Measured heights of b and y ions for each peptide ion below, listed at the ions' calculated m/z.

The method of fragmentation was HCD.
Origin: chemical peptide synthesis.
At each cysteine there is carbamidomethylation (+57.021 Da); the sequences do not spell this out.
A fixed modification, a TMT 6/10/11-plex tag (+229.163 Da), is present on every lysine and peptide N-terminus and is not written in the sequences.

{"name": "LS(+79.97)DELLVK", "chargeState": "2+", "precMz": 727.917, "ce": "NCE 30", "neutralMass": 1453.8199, "mass": [343.254, 376.276, 475.344, 510.253, 588.428, 625.280, 701.512, 754.322, 830.555, 867.406, 945.582, 980.490, 1079.559], "relInt": [47, 100, 45, 16, 37, 46, 38, 11, 63, 23, 40, 13, 30], "assignment": ["b1", "y1", "y2", "b2", "y3", "b3", "y4", "b4", "y5", "b5", "y6", "b6", "b7"]}

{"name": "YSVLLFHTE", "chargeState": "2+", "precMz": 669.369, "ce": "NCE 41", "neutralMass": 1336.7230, "mass": [148.060, 249.108, 386.167, 393.234, 480.266, 579.334, 595.842, 692.418, 805.502, 952.570], "relInt": [4, 6, 8, 13, 30, 66, 1, 100, 49, 8], "assignment": ["y1", "y2", "y3", "b1", "b2", "b3", "b8 2+", "b4", "b5", "b6"]}

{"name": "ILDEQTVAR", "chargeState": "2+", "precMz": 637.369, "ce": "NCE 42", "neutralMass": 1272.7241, "mass": [175.119, 246.156, 343.254, 345.224, 446.272, 456.338, 571.365, 574.331, 700.408, 703.373, 818.400, 828.466, 929.514, 931.484, 1028.583], "relInt": [100, 17, 58, 11, 9, 30, 82, 28, 46, 83, 17, 32, 21, 33, 3], "assignment": ["y1", "y2", "b1", "y3", "y4", "b2", "b3", "y5", "b4", "y6", "y7", "b5", "b6", "y8", "b7"]}

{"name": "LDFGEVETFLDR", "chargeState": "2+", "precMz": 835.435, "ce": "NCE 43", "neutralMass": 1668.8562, "mass": [175.119, 290.146, 343.254, 403.230, 458.281, 533.264, 550.298, 605.350, 651.346, 662.371, 780.389, 791.414, 879.457, 890.482, 1008.500, 1019.525, 1065.521, 1120.572, 1212.589, 1267.641, 1327.616], "relInt": [100, 8, 21, 7, 62, 3, 7, 10, 18, 14, 3, 48, 8, 13, 1, 12, 4, 5, 19, 1, 5], "assignment": ["y1", "y2", "b1", "y3", "b2", "y9 2+", "y4", "b3", "y5", "b4", "y6", "b5", "y7", "b6", "y8", "b7", "y9", "b8", "y10", "b9", "y11"]}

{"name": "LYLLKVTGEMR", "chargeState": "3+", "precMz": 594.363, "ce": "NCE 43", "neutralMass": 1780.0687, "mass": [175.119, 306.159, 343.254, 492.223, 506.318, 525.302, 545.375, 581.844, 593.271, 594.910, 619.402, 638.386, 645.433, 673.944, 692.340, 719.918, 732.486, 738.466, 1049.598, 1162.682], "relInt": [68, 100, 60, 9, 42, 7, 52, 7, 14, 20, 34, 9, 10, 15, 14, 24, 18, 28, 3, 4], "assignment": ["y1", "y2", "b1", "y4", "b2", "y7 2+", "b5 2+", "y8 2+", "y5", "b6 2+", "b3", "y9 2+", "b7 2+", "b8 2+", "y6", "y10 2+", "b4", "b9 2+", "y7", "y8"]}

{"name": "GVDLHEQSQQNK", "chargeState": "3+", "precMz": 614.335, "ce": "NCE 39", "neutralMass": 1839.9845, "mass": [287.192, 376.219, 376.276, 386.260, 440.740, 490.319, 501.287, 504.769, 548.285, 612.315, 614.371, 618.377, 670.860, 676.344, 746.436, 751.430, 833.468, 880.473, 961.526, 1008.531, 1090.569], "relInt": [3, 38, 21, 5, 33, 29, 100, 18, 7, 3, 81, 24, 1, 2, 9, 13, 21, 7, 7, 2, 5], "assignment": ["b1", "b5 2+", "y1", "b2", "b6 2+", "y2", "b3", "b7 2+", "b8 2+", "b9 2+", "b4", "y3", "y9 2+", "b10 2+", "y4", "b5", "y5", "b6", "y6", "b7", "y7"]}

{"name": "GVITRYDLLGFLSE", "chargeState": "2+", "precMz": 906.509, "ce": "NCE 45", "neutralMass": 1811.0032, "mass": [148.060, 235.092, 287.192, 386.260, 499.344, 517.795, 574.337, 600.392, 630.879, 659.390, 732.924, 756.493, 919.556, 1034.583, 1147.667, 1260.751, 1317.773], "relInt": [19, 29, 31, 53, 51, 100, 11, 22, 8, 19, 3, 4, 2, 21, 3, 2, 3], "assignment": ["y1", "y2", "b1", "b2", "b3", "b7 2+", "b8 2+", "b4", "b9 2+", "b10 2+", "b11 2+", "b5", "b6", "b7", "b8", "b9", "b10"]}

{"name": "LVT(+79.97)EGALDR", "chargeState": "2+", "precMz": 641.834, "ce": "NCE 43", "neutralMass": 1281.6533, "mass": [175.119, 290.146, 343.254, 403.230, 442.323, 474.267, 531.289, 660.331], "relInt": [100, 7, 50, 4, 17, 3, 31, 9], "assignment": ["y1", "y2", "b1", "y3", "b2", "y4", "y5", "y6"]}

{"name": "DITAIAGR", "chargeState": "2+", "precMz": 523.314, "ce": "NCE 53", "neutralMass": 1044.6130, "mass": [175.119, 232.140, 303.178, 345.197, 416.262, 458.281, 487.299, 559.329, 588.346, 630.366, 701.430, 743.450], "relInt": [70, 15, 15, 100, 6, 33, 6, 51, 5, 26, 10, 2], "assignment": ["y1", "y2", "y3", "b1", "y4", "b2", "y5", "b3", "y6", "b4", "y7", "b5"]}